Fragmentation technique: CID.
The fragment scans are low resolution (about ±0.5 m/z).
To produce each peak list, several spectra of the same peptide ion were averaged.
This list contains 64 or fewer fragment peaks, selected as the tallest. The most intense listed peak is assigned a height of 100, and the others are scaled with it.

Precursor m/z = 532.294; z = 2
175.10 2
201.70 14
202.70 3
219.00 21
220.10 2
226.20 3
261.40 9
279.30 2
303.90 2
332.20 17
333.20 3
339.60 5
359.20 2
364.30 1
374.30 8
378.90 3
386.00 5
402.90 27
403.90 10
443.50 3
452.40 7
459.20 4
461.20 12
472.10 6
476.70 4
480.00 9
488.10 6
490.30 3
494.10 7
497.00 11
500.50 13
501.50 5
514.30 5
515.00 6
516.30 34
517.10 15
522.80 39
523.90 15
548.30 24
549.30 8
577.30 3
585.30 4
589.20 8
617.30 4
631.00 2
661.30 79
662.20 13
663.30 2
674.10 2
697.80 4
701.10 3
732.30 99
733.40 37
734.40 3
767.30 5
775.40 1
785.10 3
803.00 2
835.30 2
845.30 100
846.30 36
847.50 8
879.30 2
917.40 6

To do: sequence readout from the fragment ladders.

The precursor ion (m/z 532.294, charge 2+) has a neutral mass of 1062.573 Da.

y ions in order from the C-terminus, measured from water plus a proton (19.018):
y? 374.30: +355.28 = residues not identified by this step
y? 461.20: +86.90 = S
y? 548.30: +87.10 = S
y? 661.30: +113.00 = L/I
y? 732.30: +71.00 = A
y? 845.30: +113.00 = L/I
From the final y ion to the full peptide (MH+): 218.28 = tentatively A + F, or A + M(+15.99), or C + D, or M + S, order unknown

The b series is read from the N-terminus and starts from a proton (1.007):
b2 219.00: +217.99 = tentatively A + F, or A + M(+15.99), or C + D, or M + S, order unknown
b3 332.20: +113.20 = L/I
b4 402.90: +70.70 = A
b5 516.30: +113.40 = L/I
b? 917.40: +401.10 = residues not identified by this step
(MH+ - H2O) less the final b ion: 128.17 = K/Q

b 917.40 plus y 374.30 differs from the neutral mass plus two protons by 227.11 = tentatively A + R, or K/Q + V, or L/I + N, order unknown

From these steps alone: <gap 217.99>LALSS<gap 227.11>(K/Q). L = Leu or Ile.

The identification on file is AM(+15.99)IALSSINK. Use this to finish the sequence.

AM(+15.99) accounts for the 217.99 gap (calc. 218.073).
IN accounts for the 227.11 gap (calc. 227.127).
Total: 1062.574 Da calculated, 1062.573 Da from the precursor.

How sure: 0.99
Fragment annotation:
* 219.00 = b2
* 332.20 = b3
* 374.30 = y3
* 402.90 = b4
* 403.90 = b4 M+1
* 461.20 = y4
* 497.00 = y9^2+
* 516.30 = b5
* 522.80 = prec-18^2+
* 548.30 = y5
* 549.30 = y5 M+1
* 585.30 = b6-18
* 661.30 = y6
* 662.20 = y6 M+1
* 732.30 = y7
* 733.40 = y7 M+1
* 845.30 = y8
* 846.30 = y8 M+1
* 917.40 = b9